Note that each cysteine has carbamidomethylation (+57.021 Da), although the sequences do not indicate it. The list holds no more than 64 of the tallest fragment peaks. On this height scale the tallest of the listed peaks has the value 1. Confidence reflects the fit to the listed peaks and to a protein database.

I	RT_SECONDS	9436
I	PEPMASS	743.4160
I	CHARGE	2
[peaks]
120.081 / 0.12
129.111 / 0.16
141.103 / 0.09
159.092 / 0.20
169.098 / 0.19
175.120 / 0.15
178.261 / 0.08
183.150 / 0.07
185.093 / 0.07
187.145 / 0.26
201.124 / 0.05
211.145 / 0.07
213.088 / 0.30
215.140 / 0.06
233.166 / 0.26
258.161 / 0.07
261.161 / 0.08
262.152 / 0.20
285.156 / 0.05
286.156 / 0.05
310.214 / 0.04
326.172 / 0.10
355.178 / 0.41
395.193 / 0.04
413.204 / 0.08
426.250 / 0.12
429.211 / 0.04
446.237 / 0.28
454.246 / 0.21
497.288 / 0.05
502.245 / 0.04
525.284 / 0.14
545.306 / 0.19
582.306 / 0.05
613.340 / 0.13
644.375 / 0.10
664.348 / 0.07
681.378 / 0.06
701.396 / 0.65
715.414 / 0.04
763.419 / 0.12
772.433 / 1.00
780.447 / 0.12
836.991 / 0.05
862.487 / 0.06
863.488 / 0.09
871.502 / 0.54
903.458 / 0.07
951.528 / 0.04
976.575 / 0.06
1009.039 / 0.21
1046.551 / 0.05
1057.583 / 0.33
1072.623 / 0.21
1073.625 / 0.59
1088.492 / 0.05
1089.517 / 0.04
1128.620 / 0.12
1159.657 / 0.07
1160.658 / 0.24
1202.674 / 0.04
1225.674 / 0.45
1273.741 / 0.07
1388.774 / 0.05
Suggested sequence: FIPAWVAGVVPSSR
Reliability: near certain
Mods: none; Theoretical neutral mass: 1484.8140 Da; Error: +2.3 ppm; Explained intensity: 62%; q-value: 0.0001; Taxon: Rhizobium etli; Observed mass: 1484.817 Da
Annotation: 772.433 is y8, 701.396 is y7, 871.502 is y9, 1225.674 is y12, 355.178 is internal-PAW, 1057.583 is y10, 446.237 is y4, 233.166 is a2, 454.246 is internal-PAWV, 159.092 is immonium W, 262.152 is y2, 545.306 is y5, 169.098 is internal-PA, 175.120 is y1, 525.284 is internal-PAWVA, 613.340 is y12^2, 1128.620 is y11, 120.081 is immonium F, 644.375 is y6, 141.103 is internal-PA-CO, 261.161 is b2, 211.145 is internal-IP, 258.161 is internal-WV-CO, 185.093 is internal-PS, 183.150 is internal-IP-CO, 582.306 is internal-PAWVAG, 286.156 is internal-WV, 429.211 is y4-NH3

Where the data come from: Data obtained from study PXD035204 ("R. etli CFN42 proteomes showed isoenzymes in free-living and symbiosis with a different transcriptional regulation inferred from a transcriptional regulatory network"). The origin of the sample is Rhizobium etli CFN 42. Sample conditions: strain: CFN42; material: free-living cells; setting: free-living culture; time: 6 h growth; medium: minimal medium with ammonium chloride and succinate. Digestion protease: trypsin. Instrument: LTQ; fragmentation: HCD.